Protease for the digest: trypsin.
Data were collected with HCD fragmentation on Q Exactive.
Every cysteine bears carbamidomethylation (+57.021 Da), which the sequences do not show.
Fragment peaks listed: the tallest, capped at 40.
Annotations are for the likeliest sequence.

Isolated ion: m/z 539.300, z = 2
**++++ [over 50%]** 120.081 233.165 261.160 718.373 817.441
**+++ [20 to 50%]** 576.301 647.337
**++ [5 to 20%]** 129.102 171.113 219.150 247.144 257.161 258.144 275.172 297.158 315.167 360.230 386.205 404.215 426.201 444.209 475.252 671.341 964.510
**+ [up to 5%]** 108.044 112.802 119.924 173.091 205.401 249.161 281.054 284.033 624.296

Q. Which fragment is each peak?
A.
120.081: imm(F)
129.102: y_1-H2O
171.113: internal VA
173.091: internal AT
219.150: internal FV-CO
233.165: a_2
247.144: internal FV
257.161: y_2-H2O
258.144: y_2-NH3
261.160: b_2
275.172: y_2
315.167: y_6-H2O²⁺
360.230: b_3
386.205: y_3-H2O
404.215: y_3
475.252: y_4
576.301: y_5
647.337: y_6
718.373: y_7
817.441: y_8
964.510: y_9

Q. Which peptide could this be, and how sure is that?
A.
  IFVAATAEQK 99%

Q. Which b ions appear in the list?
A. b2 and b3.

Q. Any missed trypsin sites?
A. No missed cleavages.